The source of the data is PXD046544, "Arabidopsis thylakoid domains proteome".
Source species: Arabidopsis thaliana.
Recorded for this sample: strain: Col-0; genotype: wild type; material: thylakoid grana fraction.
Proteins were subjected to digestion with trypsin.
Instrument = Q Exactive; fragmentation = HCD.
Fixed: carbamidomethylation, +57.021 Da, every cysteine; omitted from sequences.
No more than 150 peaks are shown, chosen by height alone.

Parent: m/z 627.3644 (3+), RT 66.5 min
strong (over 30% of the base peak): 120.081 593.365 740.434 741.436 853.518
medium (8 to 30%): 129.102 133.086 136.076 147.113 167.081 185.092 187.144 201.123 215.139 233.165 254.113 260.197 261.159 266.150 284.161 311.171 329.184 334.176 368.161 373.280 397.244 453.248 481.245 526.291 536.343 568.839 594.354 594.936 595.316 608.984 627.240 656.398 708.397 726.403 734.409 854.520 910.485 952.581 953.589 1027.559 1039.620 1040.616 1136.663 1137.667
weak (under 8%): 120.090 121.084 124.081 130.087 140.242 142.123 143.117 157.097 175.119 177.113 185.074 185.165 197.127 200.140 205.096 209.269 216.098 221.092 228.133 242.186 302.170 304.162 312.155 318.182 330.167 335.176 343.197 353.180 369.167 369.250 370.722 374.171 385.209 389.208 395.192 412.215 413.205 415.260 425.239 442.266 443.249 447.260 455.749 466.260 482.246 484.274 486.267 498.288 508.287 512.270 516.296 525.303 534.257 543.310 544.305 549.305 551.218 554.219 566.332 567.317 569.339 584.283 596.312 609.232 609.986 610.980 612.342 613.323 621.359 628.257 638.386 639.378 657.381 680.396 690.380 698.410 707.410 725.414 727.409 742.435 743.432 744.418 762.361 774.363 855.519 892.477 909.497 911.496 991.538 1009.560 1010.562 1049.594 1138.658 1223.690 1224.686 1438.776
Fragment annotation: nothing assigned
Rank 1: none found